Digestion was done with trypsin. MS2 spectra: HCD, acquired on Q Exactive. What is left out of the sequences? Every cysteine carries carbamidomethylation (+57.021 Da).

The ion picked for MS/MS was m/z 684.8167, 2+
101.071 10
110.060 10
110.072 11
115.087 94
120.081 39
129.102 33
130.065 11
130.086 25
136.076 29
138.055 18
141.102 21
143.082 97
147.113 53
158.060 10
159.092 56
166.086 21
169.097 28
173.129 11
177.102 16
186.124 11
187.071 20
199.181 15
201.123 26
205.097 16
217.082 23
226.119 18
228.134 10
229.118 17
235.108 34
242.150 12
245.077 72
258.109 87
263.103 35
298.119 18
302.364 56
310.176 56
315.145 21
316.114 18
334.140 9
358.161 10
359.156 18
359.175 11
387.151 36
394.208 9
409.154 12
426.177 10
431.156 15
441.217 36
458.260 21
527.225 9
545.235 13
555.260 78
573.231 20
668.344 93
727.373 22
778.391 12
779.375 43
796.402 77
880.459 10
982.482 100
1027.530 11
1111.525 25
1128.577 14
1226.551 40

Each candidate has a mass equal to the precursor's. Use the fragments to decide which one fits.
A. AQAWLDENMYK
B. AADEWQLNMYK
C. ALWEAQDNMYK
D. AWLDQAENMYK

B

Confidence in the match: 99%
Assigned peaks:
101.071 Q immonium
115.087 a2
129.102 y1-H2O
130.086 y1-NH3
136.076 Y immonium
143.082 b2
147.113 y1
159.092 W immonium
187.071 internal AD
217.082 internal DE-CO
228.134 internal LN
242.150 internal QL
245.077 internal DE
258.109 b3
310.176 y2
315.145 internal WQ
316.114 internal ADE
359.156 a4
359.175 internal LNM
387.151 b4
409.154 internal NMY
431.156 internal DEW
441.217 y3
545.235 a5
555.260 y4
573.231 b5
668.344 y5
779.375 y6-NH3
796.402 y6
982.482 y7
1111.525 y8
1226.551 y9